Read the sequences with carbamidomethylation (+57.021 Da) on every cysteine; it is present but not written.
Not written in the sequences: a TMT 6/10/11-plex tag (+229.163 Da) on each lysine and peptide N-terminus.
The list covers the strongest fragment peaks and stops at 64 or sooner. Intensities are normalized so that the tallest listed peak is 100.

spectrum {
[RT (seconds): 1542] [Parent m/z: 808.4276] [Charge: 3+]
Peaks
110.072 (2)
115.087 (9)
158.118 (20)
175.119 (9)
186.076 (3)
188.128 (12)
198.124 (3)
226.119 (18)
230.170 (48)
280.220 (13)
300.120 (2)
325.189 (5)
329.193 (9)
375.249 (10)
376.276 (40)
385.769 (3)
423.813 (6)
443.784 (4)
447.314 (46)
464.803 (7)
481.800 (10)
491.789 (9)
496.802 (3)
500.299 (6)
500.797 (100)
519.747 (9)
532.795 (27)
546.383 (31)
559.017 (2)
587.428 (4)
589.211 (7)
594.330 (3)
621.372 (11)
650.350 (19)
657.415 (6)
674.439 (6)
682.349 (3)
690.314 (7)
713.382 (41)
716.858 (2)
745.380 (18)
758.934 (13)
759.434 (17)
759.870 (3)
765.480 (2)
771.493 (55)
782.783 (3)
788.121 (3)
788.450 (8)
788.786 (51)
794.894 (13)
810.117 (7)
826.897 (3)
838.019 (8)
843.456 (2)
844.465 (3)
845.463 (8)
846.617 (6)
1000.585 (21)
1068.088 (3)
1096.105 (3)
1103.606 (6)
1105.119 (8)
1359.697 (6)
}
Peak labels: y1 376.28, y2 447.31, y3 546.38, y4 674.44, y5 771.49, y11 1359.70, b1 587.43, b6++ 532.80, b9++ 682.35, b12++ 826.90, y4-NH3 657.42, b6-CH4SO 1000.59, b10-H2O++ 716.86, int(SDP) 300.12, int(PQV) 325.19, int(PSDSSD) 589.21, tag ion 230.17
Best candidate: KM(+15.99)GASDPSDSSDPQVAK
Est. probability: 0.99
Formula: C93[13C]12H174N23[15N]3O36S
Theoretical neutral mass: 2422.2618 Da
Mass error: -0.4 ppm
Intensity explained: 37%
Protein's organism: Mus musculus
Specificity: one end was not made by the enzyme
Order taken from the database: M2-D6, P7-D9, S10-D12

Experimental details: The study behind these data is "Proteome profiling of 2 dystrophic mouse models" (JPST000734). Species: Mus musculus. Experimental condition: strain: C57BL/6 background; material: tibialis anterior muscle; health: mixed: healthy and Duchenne muscular dystrophy models; time: 16 weeks of age; multiplexed genotypes: wild type, mdx, mdx52 (3 mice each); fraction: IEF fraction 40. The enzyme used for digestion was trypsin. Mass spectrometer: Q Exactive. Fragmentation method: HCD.